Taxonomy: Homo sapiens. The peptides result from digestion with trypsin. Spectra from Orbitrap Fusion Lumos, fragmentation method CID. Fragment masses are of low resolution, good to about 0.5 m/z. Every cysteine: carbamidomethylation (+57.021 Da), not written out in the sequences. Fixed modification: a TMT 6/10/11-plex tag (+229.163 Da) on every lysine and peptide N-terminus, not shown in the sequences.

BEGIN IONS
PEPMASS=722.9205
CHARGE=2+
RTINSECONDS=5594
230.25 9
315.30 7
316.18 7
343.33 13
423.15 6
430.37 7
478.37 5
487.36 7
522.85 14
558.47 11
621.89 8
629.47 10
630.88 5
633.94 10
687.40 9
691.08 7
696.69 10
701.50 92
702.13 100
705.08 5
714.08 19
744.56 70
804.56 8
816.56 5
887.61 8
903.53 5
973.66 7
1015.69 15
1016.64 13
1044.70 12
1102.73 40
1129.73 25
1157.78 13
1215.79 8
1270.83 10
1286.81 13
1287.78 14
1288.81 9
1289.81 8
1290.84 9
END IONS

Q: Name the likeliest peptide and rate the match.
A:
#1 LSGAADTQALLR: very high

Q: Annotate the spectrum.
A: 315.30 a1; 343.33 b1; 430.37 b2; 487.36 b3; 558.47 b4; 629.47 b5; 701.50 y6; 714.08 parent-H2O(2+); 744.56 b6; 816.56 y7; 887.61 y8; 973.66 b8; 1015.69 y10; 1044.70 b9; 1102.73 y11; 1129.73 a10; 1157.78 b10; 1270.83 b11

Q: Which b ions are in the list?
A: b1, b2, b3, b4, b5, b6, b8, b9, b10 and b11.

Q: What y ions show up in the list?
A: y6, y7, y8, y10 and y11.

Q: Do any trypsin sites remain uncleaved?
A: None present.

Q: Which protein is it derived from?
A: T-cell surface glycoprotein CD3 delta chain (CD3D, P04234), residues 133 to 144.